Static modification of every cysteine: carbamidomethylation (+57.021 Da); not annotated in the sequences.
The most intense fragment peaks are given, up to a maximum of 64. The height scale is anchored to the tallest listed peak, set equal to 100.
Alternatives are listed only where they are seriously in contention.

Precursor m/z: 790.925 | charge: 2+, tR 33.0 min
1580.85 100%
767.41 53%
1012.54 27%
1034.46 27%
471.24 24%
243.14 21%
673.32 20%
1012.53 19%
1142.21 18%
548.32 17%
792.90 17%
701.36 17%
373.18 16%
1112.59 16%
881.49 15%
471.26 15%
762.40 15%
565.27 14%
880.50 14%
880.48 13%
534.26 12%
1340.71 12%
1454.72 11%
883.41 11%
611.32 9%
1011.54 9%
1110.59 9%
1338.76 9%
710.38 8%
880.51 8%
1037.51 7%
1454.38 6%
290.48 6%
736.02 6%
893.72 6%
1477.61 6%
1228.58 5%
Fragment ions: {"243.14": "b2", "471.24": "b4", "701.36": "b6", "710.38": "y6", "767.41": "y7", "880.50": "y8", "1011.54": "y9", "1110.59": "y10", "1580.85": "precursor"}
Sequence: IEEVVMIGYGSQKK
Confidence: very likely
Modifications: none; Molecular formula: C70H117N17O22S; Theoretical neutral mass: 1579.8280 Da; Intensity explained: 41%; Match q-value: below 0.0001; Source protein: SusC/RagA family TonB-linked outer membrane protein (D1632_13015, A0A3M7L928); Location: 37-50; Taxon: Chryseobacterium nematophagum; Observed mass: 1579.835 Da; Stretches of unproven order: I1-E2, E3-V4, Y9-K14

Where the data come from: Species: Chryseobacterium nematophagum. The sample: material: culture supernatant (secreted proteins); genotype: wild type; time: overnight culture; extract: TCA precipitation. Protease for the digest: trypsin. MS used: timsTOF HT.